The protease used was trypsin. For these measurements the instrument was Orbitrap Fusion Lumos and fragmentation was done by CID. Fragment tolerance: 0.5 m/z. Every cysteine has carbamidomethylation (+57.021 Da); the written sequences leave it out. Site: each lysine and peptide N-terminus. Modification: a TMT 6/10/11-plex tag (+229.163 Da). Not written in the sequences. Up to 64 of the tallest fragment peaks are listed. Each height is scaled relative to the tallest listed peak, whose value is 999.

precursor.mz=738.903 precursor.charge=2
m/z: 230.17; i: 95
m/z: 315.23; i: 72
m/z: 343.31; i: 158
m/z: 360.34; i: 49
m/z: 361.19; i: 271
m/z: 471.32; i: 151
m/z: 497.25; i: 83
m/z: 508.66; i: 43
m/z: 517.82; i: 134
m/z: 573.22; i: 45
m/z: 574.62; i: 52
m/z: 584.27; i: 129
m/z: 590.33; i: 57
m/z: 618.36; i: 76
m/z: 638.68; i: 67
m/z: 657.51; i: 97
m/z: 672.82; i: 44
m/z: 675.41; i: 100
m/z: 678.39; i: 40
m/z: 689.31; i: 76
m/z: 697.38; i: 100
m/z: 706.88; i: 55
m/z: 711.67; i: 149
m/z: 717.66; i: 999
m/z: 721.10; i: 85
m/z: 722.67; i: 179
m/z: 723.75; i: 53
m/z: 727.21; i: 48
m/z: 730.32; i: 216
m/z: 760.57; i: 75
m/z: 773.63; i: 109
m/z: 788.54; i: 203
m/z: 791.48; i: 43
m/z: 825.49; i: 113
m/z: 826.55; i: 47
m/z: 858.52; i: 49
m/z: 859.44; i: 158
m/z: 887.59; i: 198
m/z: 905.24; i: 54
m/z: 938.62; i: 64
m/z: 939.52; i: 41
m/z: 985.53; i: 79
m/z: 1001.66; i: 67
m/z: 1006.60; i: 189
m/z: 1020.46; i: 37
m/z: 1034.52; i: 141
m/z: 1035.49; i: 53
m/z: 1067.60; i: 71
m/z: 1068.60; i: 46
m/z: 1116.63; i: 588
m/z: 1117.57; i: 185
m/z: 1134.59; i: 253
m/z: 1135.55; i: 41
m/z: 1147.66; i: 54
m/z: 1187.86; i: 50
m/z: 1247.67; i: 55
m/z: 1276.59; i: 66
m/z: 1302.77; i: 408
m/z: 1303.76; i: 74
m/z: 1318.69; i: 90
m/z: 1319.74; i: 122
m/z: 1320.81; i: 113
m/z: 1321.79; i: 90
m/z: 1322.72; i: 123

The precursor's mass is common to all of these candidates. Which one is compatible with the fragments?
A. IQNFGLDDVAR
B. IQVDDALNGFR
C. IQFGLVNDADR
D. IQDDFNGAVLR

Answer: C, IQFGLVNDADR.

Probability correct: 0.99
Ions assigned: {"a1": 315.23, "b1": 343.31, "y3": 361.19, "b2": 471.32, "y5-NH3": 573.22, "b3": 618.36, "b4-H2O": 657.51, "b4": 675.41, "y6": 689.31, "a5": 760.57, "b5": 788.54, "y8": 859.44, "b6": 887.59, "b7": 1001.66, "y9": 1006.60, "b8": 1116.63, "y10": 1134.59, "y10 isotope": 1135.55, "b10": 1302.77, "b10 isotope": 1303.76}